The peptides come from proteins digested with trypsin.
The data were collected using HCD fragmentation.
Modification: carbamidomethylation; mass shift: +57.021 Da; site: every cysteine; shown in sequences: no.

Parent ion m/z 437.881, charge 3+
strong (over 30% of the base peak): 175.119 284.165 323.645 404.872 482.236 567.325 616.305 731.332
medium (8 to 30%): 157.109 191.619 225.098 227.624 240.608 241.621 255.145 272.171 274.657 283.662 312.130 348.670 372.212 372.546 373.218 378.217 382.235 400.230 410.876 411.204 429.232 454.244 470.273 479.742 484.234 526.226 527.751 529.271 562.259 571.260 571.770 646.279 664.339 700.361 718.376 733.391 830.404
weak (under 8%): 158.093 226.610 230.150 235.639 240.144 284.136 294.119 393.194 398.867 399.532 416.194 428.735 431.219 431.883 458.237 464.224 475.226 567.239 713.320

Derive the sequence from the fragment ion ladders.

The precursor is at m/z 437.881, its charge is 3+, and its neutral mass is 1310.621 Da.

The y ions, taken from the C-terminus, build up from water plus a proton (19.018):
y1 175.119: +156.101 = R
y2 272.171: +97.052 = P
y3 400.230: +128.059 = Q
y4 529.271: +129.041 = E
y5 616.305: +87.034 = S
y6 731.332: +115.027 = D
y7 830.404: +99.072 = V
Spacing between the final y ion and MH+: 481.22 = a gap, left open

Sequence with mass gaps: [481.22 Da]VDSEQPR.

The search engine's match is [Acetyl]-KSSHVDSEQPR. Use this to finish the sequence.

[Acetyl]-KSSH accounts for the 481.22 gap (calc. 481.228).
Calculated mass 1310.621 Da; observed 1310.621 Da.

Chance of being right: 0.99
Assignments: 175.12: y1+; 272.17: y2+; 400.23: y3+; 529.27: y4+; 616.31: y5+; 731.33: y6+; 830.40: y7+; 484.23: y8++; 527.75: y9++; 571.26: y10++; 482.24: b4+; 241.62: b4++; 348.67: b6++; 157.11: y1-H2O+; 158.09: y1-NH3+; 255.15: y2-NH3+; 713.32: y6-H2O+; 475.23: y8-H2O++; 562.26: y10-H2O++; 464.22: b4-H2O+; 230.15: a2+; 454.24: a4+; 431.88: precursor-H2O+++; 294.12: internal SSH-H2O; 312.13: internal SSH